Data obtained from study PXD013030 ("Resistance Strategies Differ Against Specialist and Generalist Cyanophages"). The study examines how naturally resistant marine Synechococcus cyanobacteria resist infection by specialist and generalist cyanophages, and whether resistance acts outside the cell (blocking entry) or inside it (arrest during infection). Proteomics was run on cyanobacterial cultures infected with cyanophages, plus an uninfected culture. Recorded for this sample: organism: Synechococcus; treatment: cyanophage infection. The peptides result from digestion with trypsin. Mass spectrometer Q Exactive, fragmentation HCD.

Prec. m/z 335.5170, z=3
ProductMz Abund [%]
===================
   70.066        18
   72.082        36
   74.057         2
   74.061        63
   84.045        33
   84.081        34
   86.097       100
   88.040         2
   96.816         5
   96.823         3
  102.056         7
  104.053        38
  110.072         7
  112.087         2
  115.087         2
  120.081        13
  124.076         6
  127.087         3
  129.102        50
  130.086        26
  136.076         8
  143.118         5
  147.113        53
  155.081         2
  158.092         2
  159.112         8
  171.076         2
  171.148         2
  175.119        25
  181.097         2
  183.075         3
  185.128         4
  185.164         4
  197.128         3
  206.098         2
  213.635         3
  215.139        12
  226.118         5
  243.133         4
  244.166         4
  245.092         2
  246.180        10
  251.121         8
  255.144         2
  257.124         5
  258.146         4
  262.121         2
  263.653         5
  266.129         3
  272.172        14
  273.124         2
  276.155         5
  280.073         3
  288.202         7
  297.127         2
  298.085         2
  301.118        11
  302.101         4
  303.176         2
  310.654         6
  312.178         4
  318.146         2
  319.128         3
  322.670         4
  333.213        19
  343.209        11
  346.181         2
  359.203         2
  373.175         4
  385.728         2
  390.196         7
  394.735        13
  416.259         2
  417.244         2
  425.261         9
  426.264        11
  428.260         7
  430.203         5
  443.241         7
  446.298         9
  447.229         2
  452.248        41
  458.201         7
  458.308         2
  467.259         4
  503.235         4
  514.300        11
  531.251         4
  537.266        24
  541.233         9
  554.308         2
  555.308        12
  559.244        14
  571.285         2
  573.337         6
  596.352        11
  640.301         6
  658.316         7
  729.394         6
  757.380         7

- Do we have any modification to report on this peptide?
  No reportable modification.

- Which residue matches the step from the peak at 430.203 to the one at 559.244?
  They sit 129.041 apart, and that matches glutamate (E) (residue mass 129.043).

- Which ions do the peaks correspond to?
  147.113	y1
74.061	y1^2
246.180	y2
333.213	y3
446.298	y4
394.735	y7^2
452.248	y8^2
430.203	b4
559.244	b5
129.102	y1-H2O
130.086	y1-NH3
215.139	y4-NH3^2
385.728	y7-H2O^2
443.241	y8-H2O^2
541.233	b5-H2O
531.251	a5
243.133	EL internal
458.201	DRGE internal
72.082	imm V
84.045	imm E-H2O
84.081	imm K-NH3
86.097	imm L/I
88.040	imm D
102.056	imm E
112.087	imm R-NH3

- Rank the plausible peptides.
  TDRGELSVK (prob. 0.99)

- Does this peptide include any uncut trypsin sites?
  missed=1; after R3.

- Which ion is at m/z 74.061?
  m/z 74.061 is due to y1^2, that is, the last residue (K), charge 2+.